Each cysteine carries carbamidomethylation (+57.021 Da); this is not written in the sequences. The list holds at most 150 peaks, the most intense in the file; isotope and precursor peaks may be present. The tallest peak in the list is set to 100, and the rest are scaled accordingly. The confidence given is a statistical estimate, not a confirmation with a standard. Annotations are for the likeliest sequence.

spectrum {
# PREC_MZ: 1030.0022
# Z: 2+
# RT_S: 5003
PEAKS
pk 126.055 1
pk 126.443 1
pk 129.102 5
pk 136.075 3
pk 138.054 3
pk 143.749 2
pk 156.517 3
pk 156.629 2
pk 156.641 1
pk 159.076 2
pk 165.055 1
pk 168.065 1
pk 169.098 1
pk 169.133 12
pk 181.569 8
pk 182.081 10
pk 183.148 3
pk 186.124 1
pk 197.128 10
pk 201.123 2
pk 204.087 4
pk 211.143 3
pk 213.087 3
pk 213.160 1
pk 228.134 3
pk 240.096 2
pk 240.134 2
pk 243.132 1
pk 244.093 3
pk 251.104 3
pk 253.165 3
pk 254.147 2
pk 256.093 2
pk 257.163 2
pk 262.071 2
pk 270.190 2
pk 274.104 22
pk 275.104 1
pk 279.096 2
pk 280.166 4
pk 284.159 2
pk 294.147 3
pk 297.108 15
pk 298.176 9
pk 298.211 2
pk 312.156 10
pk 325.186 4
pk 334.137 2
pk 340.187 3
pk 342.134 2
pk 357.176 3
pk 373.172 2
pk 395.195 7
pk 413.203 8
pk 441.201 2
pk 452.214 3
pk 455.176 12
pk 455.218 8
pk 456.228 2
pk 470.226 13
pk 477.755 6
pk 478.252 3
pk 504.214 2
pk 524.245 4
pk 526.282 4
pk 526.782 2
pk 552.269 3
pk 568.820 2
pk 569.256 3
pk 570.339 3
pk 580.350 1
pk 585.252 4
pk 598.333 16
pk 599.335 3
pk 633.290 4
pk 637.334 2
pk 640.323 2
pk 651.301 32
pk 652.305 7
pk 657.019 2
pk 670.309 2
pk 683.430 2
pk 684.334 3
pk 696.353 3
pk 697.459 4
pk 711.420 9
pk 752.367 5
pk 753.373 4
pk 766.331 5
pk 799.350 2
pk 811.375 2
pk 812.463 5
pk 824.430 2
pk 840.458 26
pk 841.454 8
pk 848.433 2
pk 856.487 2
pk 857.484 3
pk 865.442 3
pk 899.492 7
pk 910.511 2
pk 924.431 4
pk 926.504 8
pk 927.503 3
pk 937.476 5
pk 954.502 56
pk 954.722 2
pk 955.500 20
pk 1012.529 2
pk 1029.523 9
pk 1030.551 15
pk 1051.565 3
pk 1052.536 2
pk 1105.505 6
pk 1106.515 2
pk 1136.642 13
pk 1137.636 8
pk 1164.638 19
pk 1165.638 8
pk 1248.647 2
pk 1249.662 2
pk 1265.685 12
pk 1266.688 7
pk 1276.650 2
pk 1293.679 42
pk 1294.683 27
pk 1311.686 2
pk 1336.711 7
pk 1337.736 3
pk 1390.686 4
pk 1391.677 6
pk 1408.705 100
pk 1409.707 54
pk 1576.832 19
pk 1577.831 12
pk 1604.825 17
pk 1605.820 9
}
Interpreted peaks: 182.08 y(1) +Y, 297.11 y(2) +D, 455.18 y(4) +TG, 651.30 y(6) +PV, 766.33 y(7) +D, 1105.51 y(10) +PLE, 270.19 b(2) +LR, 598.33 b(5) +QAE, 711.42 b(6) +I, 840.46 b(7) +E, 954.50 b(8) +N, 1051.57 b(9) +P, 526.28 b(9)++, 1164.64 b(10) +L, 1293.68 b(11) +E, 1408.71 b(12) +D, 1604.83 b(14) +PV, 279.10 y(2)-H2O, 633.29 y(6)-H2O, 253.17 b(2)-NH3, 937.48 b(8)-NH3, 1276.65 b(11)-NH3, 1390.69 b(12)-H2O, 1391.68 b(12)-NH3, 696.35 b(12)-NH3++, 570.34 a(5), 812.46 a(7), 926.50 a(8), 1136.64 a(10), 1265.69 a(11), 1576.83 a(14), 159.08 int TG, 169.13 int PV-CO, 183.15 int PL-CO, 197.13 int PV, 201.12 int VT, 211.14 int PL, 213.09 int DP, 243.13 int EI, 244.09 int EN, 256.09 int TGD-H2O, 274.10 int TGD, 280.17 int PVT-H2O, 298.18 int PVT, 312.16 int DPV, 325.19 int NPL, 340.19 int PLE, 357.18 int IEN, 373.17 int VTGD, 413.20 int DPVT, 441.20 int EDPV, 470.23 int PVTGD, 552.27 int PLEDP, 136.08 immonium Y, 275.10 int TGD M+1, 526.78 b(9)++ M+1, 599.34 b(5) M+1, 652.31 y(6) M+1, 841.45 b(7) M+1, 927.50 a(8) M+1, 955.50 b(8) M+1, 1106.52 y(10) M+1, 1137.64 a(10) M+1, 1165.64 b(10) M+1, 1266.69 a(11) M+1, 1294.68 b(11) M+1, 1409.71 b(12) M+1, 1577.83 a(14) M+1, 1605.82 b(14) M+1
Suggested sequence: LRQAEIENPLEDPVTGDY, 99%
Mods: none; Elemental formula: C89H139N23O33; Matched intensity: 78%; Source protein: V-type proton ATPase 116 kDa subunit a 1 (ATP6V0A1, Q93050); Species: Homo sapiens; Neutral mass: 2057.990 Da

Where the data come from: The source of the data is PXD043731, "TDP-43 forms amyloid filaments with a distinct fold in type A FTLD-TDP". Sampled organism(s): Homo sapiens. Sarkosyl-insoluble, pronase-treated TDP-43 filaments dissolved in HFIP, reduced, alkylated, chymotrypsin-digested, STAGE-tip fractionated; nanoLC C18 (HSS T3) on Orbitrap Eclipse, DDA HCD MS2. Proteins were cut into peptides with chymotrypsin. The spectra come from Orbitrap Eclipse, and fragmentation was by HCD.